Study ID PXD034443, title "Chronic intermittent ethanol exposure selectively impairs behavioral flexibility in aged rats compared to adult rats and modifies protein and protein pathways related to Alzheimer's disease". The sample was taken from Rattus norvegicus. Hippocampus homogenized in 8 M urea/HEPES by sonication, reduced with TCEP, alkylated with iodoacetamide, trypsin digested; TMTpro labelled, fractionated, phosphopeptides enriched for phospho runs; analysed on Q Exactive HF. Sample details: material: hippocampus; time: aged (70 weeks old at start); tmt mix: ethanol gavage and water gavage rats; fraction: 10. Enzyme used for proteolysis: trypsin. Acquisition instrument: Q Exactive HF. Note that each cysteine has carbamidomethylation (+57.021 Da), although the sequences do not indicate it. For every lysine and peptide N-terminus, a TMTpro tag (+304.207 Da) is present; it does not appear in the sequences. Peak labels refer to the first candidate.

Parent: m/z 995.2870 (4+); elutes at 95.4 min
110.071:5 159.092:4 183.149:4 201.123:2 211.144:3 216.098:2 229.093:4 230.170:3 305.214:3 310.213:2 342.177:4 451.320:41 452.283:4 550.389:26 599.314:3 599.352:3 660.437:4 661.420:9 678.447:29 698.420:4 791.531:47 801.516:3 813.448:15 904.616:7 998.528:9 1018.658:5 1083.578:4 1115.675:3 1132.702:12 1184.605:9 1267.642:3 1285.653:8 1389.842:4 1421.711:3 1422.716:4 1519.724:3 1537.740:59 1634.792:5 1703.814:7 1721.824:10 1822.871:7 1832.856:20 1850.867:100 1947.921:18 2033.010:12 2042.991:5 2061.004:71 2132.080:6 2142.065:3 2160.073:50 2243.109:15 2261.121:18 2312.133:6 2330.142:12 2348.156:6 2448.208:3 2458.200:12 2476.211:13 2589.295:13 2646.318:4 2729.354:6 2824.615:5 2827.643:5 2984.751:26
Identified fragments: y_1 = 451.320 | y_2 = 550.389 | y_3 = 678.447 | y_4 = 791.531 | y_5 = 904.616 | y_6 = 1018.658 | y_7 = 1132.702 | y_10 = 1389.842 | b_1 = 452.283 | b_2 = 599.352 | b_3 = 698.420 | b_4 = 813.448 | b_6 = 998.528 | b_7 = 1184.605 | b_8 = 1285.653 | b_9 = 1422.716 | b_10 = 1537.740 | b_11 = 1634.792 | b_12 = 1721.824 | b_13 = 1850.867 | b_14 = 1947.921 | b_15 = 2061.004 | b_16 = 2160.073 | b_17 = 2261.121 | b_18 = 2348.156 | b_19 = 2476.211 | b_20 = 2589.295 | b_21 = 2646.318 | y_3-H2O = 660.437 | y_3-NH3 = 661.420 | y_7-NH3 = 1115.675 | b_8-H2O = 1267.642 | b_10-H2O = 1519.724 | b_12-H2O = 1703.814 | b_13-H2O = 1832.856 | b_15-H2O = 2042.991 | b_16-H2O = 2142.065 | b_17-H2O = 2243.109 | b_18-H2O = 2330.142 | b_19-H2O = 2458.200 | b_22-H2O = 2729.354 | a_13 = 1822.871 | a_15 = 2033.010 | a_16 = 2132.080 | a_19 = 2448.208 | int PI-CO = 183.149 | int VT = 201.123 | int PI = 211.144 | int SQ = 216.098 | int NN = 229.093 | int PIV = 310.213 | int NNI = 342.177 | imm(H) = 110.071 | imm(W) = 159.092 | cleaved tag = 305.214
Matches: {"FFVDGQWTHDPSEPIVTSQLGTVNNIIQVK": 0.99}
Mods: only the fixed ones
Theoretical neutral mass: 3977.1184 Da
Error: +0.1 ppm
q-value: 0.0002
Protein's organism: Rattus norvegicus
Residues the ladder does not order: G5-Q6, T22-V23